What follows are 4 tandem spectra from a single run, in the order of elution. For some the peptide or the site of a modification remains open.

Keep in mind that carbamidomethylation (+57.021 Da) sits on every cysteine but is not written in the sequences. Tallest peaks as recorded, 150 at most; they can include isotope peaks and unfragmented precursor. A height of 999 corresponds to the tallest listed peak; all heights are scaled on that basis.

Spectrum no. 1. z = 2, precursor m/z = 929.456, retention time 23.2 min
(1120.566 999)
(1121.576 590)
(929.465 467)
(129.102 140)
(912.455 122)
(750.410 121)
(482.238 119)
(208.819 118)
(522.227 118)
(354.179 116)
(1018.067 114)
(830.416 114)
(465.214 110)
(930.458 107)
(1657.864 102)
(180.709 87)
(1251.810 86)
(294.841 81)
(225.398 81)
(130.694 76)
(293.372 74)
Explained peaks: y7 at 750.410 | y11 at 1120.566 | b4 at 354.179 | b5 +Q at 482.238 | y1-H2O at 129.102 | b5-NH3 at 465.214 | y11 13C at 1121.576
Top hit: AQGPQQQPGSEGPSYAKK
Reliability: 0.60
Close rivals: none found

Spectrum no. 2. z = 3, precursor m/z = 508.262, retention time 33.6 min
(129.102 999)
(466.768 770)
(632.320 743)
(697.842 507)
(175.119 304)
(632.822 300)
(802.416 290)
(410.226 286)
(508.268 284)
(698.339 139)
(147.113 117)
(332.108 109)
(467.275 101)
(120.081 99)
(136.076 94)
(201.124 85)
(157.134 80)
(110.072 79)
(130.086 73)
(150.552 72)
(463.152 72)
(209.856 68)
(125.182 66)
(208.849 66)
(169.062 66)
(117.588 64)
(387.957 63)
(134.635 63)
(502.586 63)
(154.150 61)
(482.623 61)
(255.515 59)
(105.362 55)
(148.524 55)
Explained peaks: y1 +R at 175.119 | y6++ at 410.226 | y7++ +L at 466.768 | y10++ +SED at 632.320 | y11++ +M at 697.842 | y6-NH3 at 802.416 | p-NH3+++ at 502.586 | int(SED) at 332.108 | int(MSED) at 463.152 | Y immonium at 136.076 | y10++ 13C at 632.822 | y11++ 13C at 698.339
Top hit: KMSEDLPYEVRR
Reliability: 0.90
Close rivals: none found
Calculated mass: 1521.7610 Da
Backbone bonds with an ion: 5 of 11

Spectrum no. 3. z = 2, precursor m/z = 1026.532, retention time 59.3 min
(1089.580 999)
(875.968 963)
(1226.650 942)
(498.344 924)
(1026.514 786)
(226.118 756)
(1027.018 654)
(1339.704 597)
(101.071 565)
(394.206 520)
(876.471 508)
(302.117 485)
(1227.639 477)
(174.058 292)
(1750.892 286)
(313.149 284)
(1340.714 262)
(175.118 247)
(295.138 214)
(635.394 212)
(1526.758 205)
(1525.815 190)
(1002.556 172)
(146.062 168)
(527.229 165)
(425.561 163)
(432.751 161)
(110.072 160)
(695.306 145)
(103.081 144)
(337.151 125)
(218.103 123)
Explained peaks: y1 +R at 175.118 | y4 +PLL at 498.344 | y5 +H at 635.394 | y8 +GYF at 1002.556 | y9 +S at 1089.580 | y10 +H at 1226.650 | y11 +L at 1339.704 | y13 +SV at 1525.815 | y15++ +PQ at 875.968 | b1 +[Acetyl]-M at 174.058 | b2 +Q at 302.117 | b4 +PQ at 527.229 | b6-H2O at 695.306 | a1 at 146.062 | int(QP) at 226.118 | int(PQS-H2O) at 295.138 | int(PQS) at 313.149 | Q immonium at 101.071 | H immonium at 110.072 | y15++ 13C at 876.471 | y11 13C at 1340.714
Top hit: [Acetyl]-MQPQSVLHSGYFHPLLR
Reliability: 0.99
Close rivals: none found
Calculated mass: 2051.0411 Da
Backbone bonds with an ion: 10 of 16

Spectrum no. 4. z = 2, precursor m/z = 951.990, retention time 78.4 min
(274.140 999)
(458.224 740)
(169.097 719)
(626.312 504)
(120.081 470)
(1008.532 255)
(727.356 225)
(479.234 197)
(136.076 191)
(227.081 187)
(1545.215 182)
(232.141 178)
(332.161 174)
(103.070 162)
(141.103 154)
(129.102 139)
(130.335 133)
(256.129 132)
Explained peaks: y3 +PAS at 274.140 | y5 +PS at 458.224 | y7 +PA at 626.312 | y8 +T at 727.356 | y11 +PAL at 1008.532 | y3-H2O at 256.129 | b4-H2O at 479.234 | int(PA-CO) at 141.103 | int(PA) at 169.097 | F immonium at 120.081
Top hit: FTFTVPAMPALTPAPSPAS
Reliability: 0.90
Close rivals: none found
Calculated mass: 1901.9597 Da
Backbone bonds with an ion: 5 of 18

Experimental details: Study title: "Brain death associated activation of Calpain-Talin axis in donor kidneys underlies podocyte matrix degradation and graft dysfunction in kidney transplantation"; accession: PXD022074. Taxon: Homo sapiens. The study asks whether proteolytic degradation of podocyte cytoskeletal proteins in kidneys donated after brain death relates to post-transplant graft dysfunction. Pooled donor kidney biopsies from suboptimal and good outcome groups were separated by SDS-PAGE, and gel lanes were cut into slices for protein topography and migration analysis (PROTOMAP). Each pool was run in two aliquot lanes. Sample conditions: run type: fraction series; material: kidney cortex biopsy, pooled; fraction: gel slice 16. The proteins were cleaved with trypsin. Measurements were performed with Q Exactive HF as the instrument.